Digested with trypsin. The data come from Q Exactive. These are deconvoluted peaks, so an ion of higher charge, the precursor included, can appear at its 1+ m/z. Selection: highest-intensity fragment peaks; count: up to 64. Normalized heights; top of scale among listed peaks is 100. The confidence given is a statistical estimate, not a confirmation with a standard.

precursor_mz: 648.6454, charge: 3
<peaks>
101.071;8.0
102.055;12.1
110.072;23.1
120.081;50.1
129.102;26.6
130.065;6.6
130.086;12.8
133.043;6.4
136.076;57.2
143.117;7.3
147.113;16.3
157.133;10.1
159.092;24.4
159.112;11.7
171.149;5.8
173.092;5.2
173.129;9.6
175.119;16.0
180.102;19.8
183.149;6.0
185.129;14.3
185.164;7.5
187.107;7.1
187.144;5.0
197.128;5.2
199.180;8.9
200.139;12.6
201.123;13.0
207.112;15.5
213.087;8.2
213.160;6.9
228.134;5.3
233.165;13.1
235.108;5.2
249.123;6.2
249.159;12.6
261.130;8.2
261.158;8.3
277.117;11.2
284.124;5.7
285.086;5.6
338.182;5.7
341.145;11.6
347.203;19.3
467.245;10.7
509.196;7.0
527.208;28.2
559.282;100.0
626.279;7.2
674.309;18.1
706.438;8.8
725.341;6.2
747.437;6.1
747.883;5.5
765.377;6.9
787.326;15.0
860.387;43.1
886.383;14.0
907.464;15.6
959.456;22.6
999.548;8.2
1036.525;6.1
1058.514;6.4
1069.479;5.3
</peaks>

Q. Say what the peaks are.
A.
- y1, 175.119
- y3, 347.203
- y5, 559.282
- y6, 674.309
- y7, 860.387
- y8, 959.456
- y9, 1058.514
- b2, 261.130
- b8, 787.326
- b9, 886.383
- b2-CH4SO, 197.128
- int(PDA), 284.124
- int(PGAD), 341.145
- int(PGADAD), 527.208
- imm. W, 159.092

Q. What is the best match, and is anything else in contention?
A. IM[+15.9949]PGADADVVVWDPDATR, 0.98

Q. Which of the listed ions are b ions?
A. b2, b8 and b9.

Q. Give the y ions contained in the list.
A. y1, y3, y5, y6, y7, y8 and y9.

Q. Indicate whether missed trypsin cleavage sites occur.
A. Zero missed sites.